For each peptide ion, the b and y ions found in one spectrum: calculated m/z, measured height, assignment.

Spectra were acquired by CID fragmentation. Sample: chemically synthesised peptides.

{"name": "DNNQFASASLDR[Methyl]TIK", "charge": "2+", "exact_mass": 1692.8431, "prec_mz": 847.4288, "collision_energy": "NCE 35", "ms2": [[260.197, 2, "y2"], [344.120, 3, "b3"], [361.245, 7, "y3"], [459.274, 2, "y8++"], [472.179, 9, "b4"], [502.790, 1, "y9++"], [531.361, 40, "y4"], [538.309, 3, "y10++"], [611.843, 9, "y11++"], [619.247, 9, "b5"], [646.388, 12, "y5"], [667.310, 8, "b12++"], [675.872, 10, "y12++"], [690.284, 8, "b6"], [717.834, 2, "b13++"], [732.894, 17, "y13++"], [759.472, 14, "y6"], [774.376, 4, "b14++"], [777.316, 3, "b7"], [789.915, 100, "y14++"], [917.541, 23, "y8"], [935.385, 3, "b9"], [1004.573, 41, "y9"], [1048.469, 4, "b10"], [1075.611, 47, "y10"], [1163.496, 6, "b11"], [1222.679, 35, "y11"], [1333.613, 7, "b12"], [1350.738, 3, "y12"], [1434.661, 6, "b13"], [1547.745, 9, "b14"]]}

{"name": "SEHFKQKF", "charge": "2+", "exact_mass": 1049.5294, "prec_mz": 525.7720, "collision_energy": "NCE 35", "ms2": [[217.082, 4, "b2"], [294.181, 6, "y2"], [354.141, 16, "b3"], [379.185, 1, "b6++"], [417.735, 90, "y6++"], [422.240, 4, "y3"], [443.233, 100, "b7++"], [482.256, 3, "y7++"], [501.209, 11, "b4"], [550.335, 9, "y4"], [629.304, 8, "b5"], [697.403, 20, "y5"], [757.363, 7, "b6"], [834.462, 7, "y6"], [885.458, 2, "b7"]]}

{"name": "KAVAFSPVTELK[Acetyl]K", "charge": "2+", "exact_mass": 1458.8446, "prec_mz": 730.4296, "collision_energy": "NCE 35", "ms2": [[299.208, 21, "b3"], [317.218, 15, "y2"], [351.203, 1, "b7++"], [370.245, 17, "b4"], [400.737, 3, "b8++"], [428.761, 6, "y7++"], [430.302, 16, "y3"], [451.261, 4, "b9++"], [472.277, 3, "y8++"], [515.782, 4, "b10++"], [517.313, 44, "b5"], [545.811, 3, "y9++"], [559.345, 13, "y4"], [572.324, 4, "b11++"], [581.329, 7, "y10++"], [604.345, 40, "b6"], [630.864, 7, "y11++"], [657.377, 9, "b12++"], [660.393, 19, "y5"], [666.382, 14, "y12++"], [701.398, 4, "b7"], [759.461, 2, "y6"], [800.466, 13, "b8"], [856.514, 100, "y7"], [901.514, 7, "b9"], [943.546, 95, "y8"], [1030.557, 24, "b10"], [1090.614, 75, "y9"], [1143.641, 21, "b11"], [1161.651, 72, "y10"], [1260.720, 40, "y11"], [1313.746, 36, "b12"], [1331.757, 38, "y12"]]}

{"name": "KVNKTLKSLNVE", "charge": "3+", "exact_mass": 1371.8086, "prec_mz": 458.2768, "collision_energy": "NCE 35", "ms2": [[148.060, 14, "y1"], [247.129, 7, "y2"], [342.214, 3, "b3"], [361.172, 2, "y3"], [401.737, 2, "y7++"], [406.771, 2, "b7++"], [450.287, 3, "b8++"], [470.309, 6, "b4"], [506.829, 6, "b9++"], [563.851, 44, "b10++"], [573.330, 2, "y10++"], [613.385, 100, "b11++"], [622.864, 6, "y11++"], [684.440, 2, "b6"], [689.383, 3, "y6"], [802.467, 1, "y7"]]}

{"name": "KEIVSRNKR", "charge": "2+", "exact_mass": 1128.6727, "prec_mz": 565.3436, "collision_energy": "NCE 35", "ms2": [[175.119, 24, "y1"], [258.145, 2, "b2"], [303.214, 4, "y2"], [371.229, 3, "b3"], [417.257, 2, "y3"], [436.775, 81, "y7++"], [470.297, 6, "b4"], [478.288, 10, "b8++"], [501.296, 20, "y8++"], [557.329, 100, "b5"], [573.358, 3, "y4"], [660.390, 3, "y5"], [713.430, 6, "b6"], [759.458, 3, "y6"], [827.473, 7, "b7"], [872.542, 2, "y7"], [955.568, 88, "b8"]]}